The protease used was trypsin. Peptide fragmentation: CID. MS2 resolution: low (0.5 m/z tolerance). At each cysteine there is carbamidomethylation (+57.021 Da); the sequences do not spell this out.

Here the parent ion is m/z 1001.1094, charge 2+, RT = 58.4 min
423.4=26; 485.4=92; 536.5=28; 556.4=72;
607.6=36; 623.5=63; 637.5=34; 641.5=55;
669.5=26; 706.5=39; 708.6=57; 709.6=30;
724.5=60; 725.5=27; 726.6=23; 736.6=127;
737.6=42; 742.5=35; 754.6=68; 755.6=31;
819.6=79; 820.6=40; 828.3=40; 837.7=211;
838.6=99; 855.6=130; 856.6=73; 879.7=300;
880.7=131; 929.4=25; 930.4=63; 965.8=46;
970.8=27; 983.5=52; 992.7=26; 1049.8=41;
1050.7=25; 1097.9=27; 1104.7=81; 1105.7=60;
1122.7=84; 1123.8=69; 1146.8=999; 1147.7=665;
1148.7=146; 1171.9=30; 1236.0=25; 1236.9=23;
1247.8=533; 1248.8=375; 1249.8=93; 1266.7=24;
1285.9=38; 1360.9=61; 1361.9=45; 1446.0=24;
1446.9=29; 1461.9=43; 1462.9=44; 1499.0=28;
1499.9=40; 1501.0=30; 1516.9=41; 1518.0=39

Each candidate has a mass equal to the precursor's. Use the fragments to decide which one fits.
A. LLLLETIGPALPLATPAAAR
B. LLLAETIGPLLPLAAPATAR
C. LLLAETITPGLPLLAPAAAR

The answer is C.

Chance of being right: 0.99
Peaks accounted for:
485.4 → y5
556.4 → y6
669.5 → y7
879.7 → y9
1049.8 → y11
1146.8 → y12
1247.8 → y13
1360.9 → y14
1461.9 → y15
641.5 → b6
754.6 → b7
855.6 → b8
1122.7 → b11
1446.0 → b14
1516.9 → b15
623.5 → b6-H2O
736.6 → b7-H2O
837.7 → b8-H2O
1104.7 → b11-H2O
1499.0 → b15-H2O
755.6 → b7 13C
838.6 → b8-H2O 13C
856.6 → b8 13C
880.7 → y9 13C
1050.7 → y11 13C
1105.7 → b11-H2O 13C
1123.8 → b11 13C
1147.7 → y12 13C
1248.8 → y13 13C
1361.9 → y14 13C
1462.9 → y15 13C
1518.0 → b15 13C